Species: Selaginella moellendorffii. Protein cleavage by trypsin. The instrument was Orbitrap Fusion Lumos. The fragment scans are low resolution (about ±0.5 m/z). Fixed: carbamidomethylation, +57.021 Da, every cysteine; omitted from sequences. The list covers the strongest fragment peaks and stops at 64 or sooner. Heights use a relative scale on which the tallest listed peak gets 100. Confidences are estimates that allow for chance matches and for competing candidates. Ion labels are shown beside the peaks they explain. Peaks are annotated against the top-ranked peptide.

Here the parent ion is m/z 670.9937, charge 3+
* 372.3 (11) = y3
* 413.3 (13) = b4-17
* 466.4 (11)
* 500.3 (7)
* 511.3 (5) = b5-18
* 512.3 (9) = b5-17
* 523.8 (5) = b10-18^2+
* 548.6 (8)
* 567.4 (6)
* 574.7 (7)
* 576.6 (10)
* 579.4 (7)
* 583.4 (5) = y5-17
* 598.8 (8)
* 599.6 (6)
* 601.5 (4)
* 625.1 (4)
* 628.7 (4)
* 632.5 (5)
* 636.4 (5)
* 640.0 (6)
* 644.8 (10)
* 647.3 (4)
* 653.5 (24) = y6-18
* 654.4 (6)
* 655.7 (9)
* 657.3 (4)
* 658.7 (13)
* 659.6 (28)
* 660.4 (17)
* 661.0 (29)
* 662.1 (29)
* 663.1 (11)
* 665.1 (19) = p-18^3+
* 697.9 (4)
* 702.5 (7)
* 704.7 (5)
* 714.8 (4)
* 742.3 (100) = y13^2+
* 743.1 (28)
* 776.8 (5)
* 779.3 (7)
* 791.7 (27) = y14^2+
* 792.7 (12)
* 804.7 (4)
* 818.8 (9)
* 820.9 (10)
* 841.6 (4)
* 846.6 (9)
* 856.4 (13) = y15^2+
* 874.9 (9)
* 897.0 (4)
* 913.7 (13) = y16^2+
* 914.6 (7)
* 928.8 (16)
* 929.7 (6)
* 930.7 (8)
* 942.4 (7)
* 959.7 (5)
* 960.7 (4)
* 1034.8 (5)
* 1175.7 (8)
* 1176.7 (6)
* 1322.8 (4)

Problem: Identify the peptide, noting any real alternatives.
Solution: QGDEVYGDISEFALDKPK
Reliability: 0.99

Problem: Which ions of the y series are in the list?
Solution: y3, y13, y14, y15 and y16.

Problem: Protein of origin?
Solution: Enoyl reductase (ER) domain-containing protein (SELMODRAFT_76590, D8QS05), residues 94 to 111; the same sequence is also encoded elsewhere (other genes: 1).

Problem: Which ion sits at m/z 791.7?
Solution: The peak at m/z 791.7 comes from y14^2+, that is, the last 14 residues (VYGDISEFALDKPK), charge 2+.